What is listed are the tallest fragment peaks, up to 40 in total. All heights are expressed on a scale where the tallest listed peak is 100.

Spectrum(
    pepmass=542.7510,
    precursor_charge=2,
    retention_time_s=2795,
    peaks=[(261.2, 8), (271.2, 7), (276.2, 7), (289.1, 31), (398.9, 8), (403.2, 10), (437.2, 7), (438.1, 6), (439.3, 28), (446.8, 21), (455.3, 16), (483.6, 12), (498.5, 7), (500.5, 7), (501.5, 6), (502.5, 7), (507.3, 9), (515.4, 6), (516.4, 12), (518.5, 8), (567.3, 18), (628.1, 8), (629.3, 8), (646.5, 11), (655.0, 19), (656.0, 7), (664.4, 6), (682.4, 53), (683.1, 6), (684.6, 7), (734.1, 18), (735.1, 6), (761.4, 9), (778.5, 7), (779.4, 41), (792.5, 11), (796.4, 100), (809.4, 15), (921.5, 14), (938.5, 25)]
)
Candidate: [+27.9949]-FINDQYEK
Assignment confidence: 80%
Peaks accounted for: 276.2: y2; 439.3: y3; 567.3: y4; 682.4: y5; 796.4: y6; 398.9: y6 2+; 455.3: y7 2+; 289.1: b2; 403.2: b3; 518.5: b4; 646.5: b5; 809.4: b6; 938.5: b7; 664.4: y5-H2O; 778.5: y6-H2O; 779.4: y6-NH3; 271.2: b2-H2O; 792.5: b6-NH3; 921.5: b7-NH3; 261.2: a2

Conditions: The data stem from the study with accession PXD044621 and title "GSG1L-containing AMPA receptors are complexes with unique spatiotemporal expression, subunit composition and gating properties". The sample was taken from Rattus norvegicus. Sample details: material: brain membranes; extract: affinity purified protein complexes, in-gel tryptic digest. The digesting enzyme was trypsin. Acquisition instrument: LTQ Orbitrap Elite. Fragment m/z values are accurate only to about 0.5.